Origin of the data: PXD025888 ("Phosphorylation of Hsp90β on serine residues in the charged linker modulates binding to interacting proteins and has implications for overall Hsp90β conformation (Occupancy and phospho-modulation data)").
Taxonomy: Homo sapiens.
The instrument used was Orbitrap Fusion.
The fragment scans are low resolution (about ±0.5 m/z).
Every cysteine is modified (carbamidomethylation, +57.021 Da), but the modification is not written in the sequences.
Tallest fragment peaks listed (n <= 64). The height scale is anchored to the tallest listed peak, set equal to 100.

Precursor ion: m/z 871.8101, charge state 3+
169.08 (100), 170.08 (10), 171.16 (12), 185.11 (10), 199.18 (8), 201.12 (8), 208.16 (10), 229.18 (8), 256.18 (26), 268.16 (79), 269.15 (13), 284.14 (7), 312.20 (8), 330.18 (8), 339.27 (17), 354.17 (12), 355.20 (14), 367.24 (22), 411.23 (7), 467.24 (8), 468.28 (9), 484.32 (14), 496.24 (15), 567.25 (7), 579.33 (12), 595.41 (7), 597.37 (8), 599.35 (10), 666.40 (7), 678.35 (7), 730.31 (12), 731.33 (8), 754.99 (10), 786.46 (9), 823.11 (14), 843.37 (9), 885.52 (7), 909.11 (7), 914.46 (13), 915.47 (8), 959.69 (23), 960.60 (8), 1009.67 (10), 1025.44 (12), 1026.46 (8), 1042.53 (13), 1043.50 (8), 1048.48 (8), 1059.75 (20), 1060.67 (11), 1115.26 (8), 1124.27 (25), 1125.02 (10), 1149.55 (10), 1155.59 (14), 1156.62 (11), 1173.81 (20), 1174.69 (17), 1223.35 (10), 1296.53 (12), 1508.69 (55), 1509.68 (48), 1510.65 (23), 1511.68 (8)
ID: PAVVETVTTAK[+8.0142]PQQIQALMDEVTK[+8.0142]
Probability correct: 99%
Alternative assignments: n/a
Error: +0.7 ppm; Source protein: Methionine--tRNA ligase, cytoplasmic (MARS1, P56192); Organism: Homo sapiens
Peak identities:
mz,ion
169.08,b2+
256.18,y2+
268.16,b3+
339.27,a4+
355.20,y3+
367.24,b4+
467.24,y4-NH3+
468.28,a5+
484.32,y4+
496.24,b5+
579.33,b6-H2O+
597.37,b6+
599.35,y5+
678.35,b7-H2O+
730.31,y6+
754.99,y13++
786.46,b15++
823.11,y14++
843.37,y7+
909.11,y16++
914.46,y8+
915.47,y8+ isotope
959.69,y17++
1025.44,y9-NH3+
1026.46,y9-NH3+ isotope
1042.53,y9+
1043.50,y9+ isotope
1059.75,y19++
1115.26,y20-H2O++
1124.27,y20++
1155.59,y10+
1156.62,y10+ isotope
1173.81,y21++
1223.35,y22++
1508.69,y13+
1509.68,y13+ isotope